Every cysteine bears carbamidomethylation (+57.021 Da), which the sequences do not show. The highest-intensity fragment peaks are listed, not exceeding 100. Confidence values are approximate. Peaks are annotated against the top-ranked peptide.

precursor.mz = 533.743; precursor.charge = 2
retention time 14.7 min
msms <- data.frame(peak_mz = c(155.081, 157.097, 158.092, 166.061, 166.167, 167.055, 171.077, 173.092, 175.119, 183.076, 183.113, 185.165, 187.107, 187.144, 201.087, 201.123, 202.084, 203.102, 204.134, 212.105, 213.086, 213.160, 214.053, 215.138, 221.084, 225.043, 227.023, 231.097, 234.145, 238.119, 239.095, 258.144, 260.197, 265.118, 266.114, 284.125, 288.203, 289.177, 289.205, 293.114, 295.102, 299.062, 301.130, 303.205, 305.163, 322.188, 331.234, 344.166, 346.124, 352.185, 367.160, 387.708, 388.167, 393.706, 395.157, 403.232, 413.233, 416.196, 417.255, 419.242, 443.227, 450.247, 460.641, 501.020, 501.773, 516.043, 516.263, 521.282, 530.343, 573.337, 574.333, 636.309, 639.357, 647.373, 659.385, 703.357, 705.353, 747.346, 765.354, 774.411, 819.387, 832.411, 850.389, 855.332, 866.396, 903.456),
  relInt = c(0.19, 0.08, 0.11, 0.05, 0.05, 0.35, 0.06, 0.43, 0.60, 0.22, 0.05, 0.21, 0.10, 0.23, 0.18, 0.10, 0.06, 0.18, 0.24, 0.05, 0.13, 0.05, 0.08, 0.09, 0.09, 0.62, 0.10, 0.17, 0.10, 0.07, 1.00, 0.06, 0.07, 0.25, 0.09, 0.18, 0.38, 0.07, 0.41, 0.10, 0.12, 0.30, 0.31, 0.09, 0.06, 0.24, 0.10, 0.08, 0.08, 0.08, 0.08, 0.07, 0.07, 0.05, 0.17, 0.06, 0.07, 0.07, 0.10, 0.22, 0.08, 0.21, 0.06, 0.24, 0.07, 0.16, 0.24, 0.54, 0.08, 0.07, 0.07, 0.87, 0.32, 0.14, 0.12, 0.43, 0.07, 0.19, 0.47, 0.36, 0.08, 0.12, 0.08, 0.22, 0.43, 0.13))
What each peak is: y1 (175.119); y2 (322.188); y3 (450.247); y4 (521.282); y5 (636.309); y6 (765.354); y7 (866.396); b2 (201.087); y1-NH3 (158.092); y2-NH3 (305.163); y6-H2O (747.346); b2-H2O (183.076); b3-H2O (284.125); a2 (173.092); int(TED) (346.124)
Best candidate: EATEDAQFR [almost certain, 99%]
Modified residues: none
Monoisotopic mass: 1065.4727 Da
Explained intensity: 30%
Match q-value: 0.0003
Neutral mass: 1065.471 Da
Order not shown by the fragments: E1-A2

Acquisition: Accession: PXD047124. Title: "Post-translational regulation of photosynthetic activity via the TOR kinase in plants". The biological material was derived from Nicotiana benthamiana. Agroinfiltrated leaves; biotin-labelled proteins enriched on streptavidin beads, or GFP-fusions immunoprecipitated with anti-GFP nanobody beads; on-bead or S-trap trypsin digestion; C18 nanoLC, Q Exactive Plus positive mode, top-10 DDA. The sample: material: leaf; treatment: biotin labelling; time: 2 h; extract: streptavidin enrichment of biotinylated proteins. The proteins were cleaved with trypsin. Acquired with HCD fragmentation.